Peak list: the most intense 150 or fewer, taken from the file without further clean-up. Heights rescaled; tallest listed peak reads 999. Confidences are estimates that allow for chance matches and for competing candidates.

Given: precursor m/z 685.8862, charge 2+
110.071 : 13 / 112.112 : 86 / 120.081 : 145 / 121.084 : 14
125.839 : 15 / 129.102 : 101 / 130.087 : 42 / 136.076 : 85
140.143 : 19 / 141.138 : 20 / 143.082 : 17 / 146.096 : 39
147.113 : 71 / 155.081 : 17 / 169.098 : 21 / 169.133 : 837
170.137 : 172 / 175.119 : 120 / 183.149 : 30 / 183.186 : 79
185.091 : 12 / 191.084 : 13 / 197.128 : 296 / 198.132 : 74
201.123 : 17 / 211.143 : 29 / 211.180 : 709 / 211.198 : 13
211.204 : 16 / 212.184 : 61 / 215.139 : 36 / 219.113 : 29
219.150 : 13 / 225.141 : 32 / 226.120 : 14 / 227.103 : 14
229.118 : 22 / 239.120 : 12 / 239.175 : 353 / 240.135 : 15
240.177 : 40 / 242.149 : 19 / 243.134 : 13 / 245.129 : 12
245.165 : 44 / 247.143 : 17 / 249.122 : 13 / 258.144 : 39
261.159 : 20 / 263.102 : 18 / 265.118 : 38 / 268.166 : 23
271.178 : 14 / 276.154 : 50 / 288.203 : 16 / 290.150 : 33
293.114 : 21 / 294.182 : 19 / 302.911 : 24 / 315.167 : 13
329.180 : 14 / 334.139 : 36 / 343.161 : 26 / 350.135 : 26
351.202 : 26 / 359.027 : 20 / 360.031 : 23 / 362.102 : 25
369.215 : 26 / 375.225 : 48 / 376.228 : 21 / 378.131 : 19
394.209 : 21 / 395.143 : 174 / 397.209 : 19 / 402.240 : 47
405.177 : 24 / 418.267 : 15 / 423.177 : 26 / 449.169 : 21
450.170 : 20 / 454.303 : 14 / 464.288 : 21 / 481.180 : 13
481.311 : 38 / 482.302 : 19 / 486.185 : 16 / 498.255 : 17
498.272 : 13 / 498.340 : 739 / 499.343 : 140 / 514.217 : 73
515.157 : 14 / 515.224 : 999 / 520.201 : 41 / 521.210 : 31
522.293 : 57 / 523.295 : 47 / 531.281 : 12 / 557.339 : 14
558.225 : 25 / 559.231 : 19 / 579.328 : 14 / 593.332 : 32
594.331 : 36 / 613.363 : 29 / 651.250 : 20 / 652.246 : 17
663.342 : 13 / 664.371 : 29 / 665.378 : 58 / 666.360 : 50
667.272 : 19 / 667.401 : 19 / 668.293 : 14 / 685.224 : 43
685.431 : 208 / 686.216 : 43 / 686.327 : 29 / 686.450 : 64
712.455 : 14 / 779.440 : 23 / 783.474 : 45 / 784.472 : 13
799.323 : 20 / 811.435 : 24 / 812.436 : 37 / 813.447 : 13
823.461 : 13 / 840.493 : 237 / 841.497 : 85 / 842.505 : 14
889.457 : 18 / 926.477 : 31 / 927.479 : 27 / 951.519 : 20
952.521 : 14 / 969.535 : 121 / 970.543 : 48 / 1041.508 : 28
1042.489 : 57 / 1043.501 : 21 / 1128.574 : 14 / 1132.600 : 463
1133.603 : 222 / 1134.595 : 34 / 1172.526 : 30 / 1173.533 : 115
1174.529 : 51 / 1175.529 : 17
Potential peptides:
  [Delta:H(2)C(2)]-IVYEGGIDPILR (85%)
Calculated monoisotopic mass: 1369.7606 Da
Precursor error: -2.0 ppm
Matched intensity: 39%
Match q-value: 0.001
Species: Homo sapiens
Neutral mass: 1369.758 Da
Ion assignments:
a1 112.112
immonium Y 136.076
y1 175.119
a2 211.180
a2 isotope 212.184
b2 239.175
b2 isotope 240.177
y2-NH3 271.178
y2 288.203
int(GGID) 343.161
int(YEG) 350.135
b3 402.240
y4-NH3 481.311
y4 498.340
y4 isotope 499.343
b4 531.281
y5 613.363
y7 783.474
y7 isotope 784.472
y8-NH3 823.461
y8 840.493
y8 isotope 841.497
y8 2nd isotope 842.505
y9-H2O 951.519
y9-H2O isotope 952.521
y9 969.535
y9 isotope 970.543
y10 1132.600
y10 isotope 1133.603

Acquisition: Biological source: Homo sapiens. The sample: extract: 3-10 kDa ultrafiltration fraction. Enzyme used for proteolysis: trypsin. Instrument: Orbitrap Fusion Lumos; fragmentation: HCD.